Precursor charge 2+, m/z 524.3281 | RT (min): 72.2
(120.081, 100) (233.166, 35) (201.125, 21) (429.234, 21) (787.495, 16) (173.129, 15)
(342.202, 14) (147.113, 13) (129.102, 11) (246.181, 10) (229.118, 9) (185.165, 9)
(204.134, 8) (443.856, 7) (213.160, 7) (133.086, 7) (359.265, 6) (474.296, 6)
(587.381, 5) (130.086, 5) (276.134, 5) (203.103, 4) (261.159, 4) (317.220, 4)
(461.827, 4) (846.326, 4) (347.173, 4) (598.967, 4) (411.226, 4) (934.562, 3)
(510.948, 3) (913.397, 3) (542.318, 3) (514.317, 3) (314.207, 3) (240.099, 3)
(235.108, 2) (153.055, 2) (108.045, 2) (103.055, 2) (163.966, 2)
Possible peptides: {"IFSILDIVK": 0.99}
Modifications: none; Elemental formula: C51H86N10O13; Calculated mass: 1046.6376 Da; Bond coverage: 7 of 8; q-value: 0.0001; Protein match: SSD domain-containing protein (HMPREF9195_01900, A0AA87NPR9); Residues: 525-533; Neutral mass: 1046.642 Da; Order not fixed by the main ion series: S3-I4
Fragment assignments: imm F 120.081, y1-H2O 129.102, y1-NH3 130.086, y1 147.113, SI-CO internal 173.129, IV-CO internal 185.165, SI internal 201.125, IV internal 213.160, LD internal 229.118, a2 233.166, FS internal 235.108, y2 246.181, b2 261.159, SIL internal 314.207, ILD internal 342.202, y3 359.265, SILD internal 429.234, y4 474.296, y5 587.381, y7 787.495, y8 934.562

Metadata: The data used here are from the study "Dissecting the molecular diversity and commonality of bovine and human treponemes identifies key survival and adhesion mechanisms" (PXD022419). The sample: material: cell pellet. The digestion used trypsin. Data were collected on Q Exactive.